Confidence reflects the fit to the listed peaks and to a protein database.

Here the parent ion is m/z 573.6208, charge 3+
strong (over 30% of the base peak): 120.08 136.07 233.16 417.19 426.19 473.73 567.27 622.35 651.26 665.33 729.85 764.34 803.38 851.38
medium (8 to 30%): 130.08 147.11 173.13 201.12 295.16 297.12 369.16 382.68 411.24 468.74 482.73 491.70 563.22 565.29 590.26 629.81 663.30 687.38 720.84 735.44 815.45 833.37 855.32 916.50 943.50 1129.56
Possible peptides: {"IFEAEGEQQYLHVR": "confident, 99%"}
Formula: C77H115N21O24
Calculated mass: 1717.8424 Da
Precursor error: -1.1 ppm
Bonds covered: 9 of 13
Observed mass: 1717.841 Da
Residues the ladder does not order: G6-E7, Y10-L11, H12-R14
Peak annotations: immonium F (120.08), immonium Y (136.07), a2+ (233.16), y3+ (411.24), y9++ (565.29), y10++ (629.81), y11++ (665.33), y5+ (687.38), y12-H2O++ (720.84), y12++ (729.85), b13-NH3++ (764.34), y13++ (803.38), y6+ (815.45), y7+ (943.50), y9+ (1129.56)

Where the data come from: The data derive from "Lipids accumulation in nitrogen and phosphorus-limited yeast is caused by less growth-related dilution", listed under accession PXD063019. The study covers Yarrowia lipolytica and Rhodotorula toruloides. The sample: strain: IFO0880; material: cells; method: label-free data-dependent acquisition, Orbitrap Fusion Lumos. For digestion, trypsin was used. Fragmentation by HCD.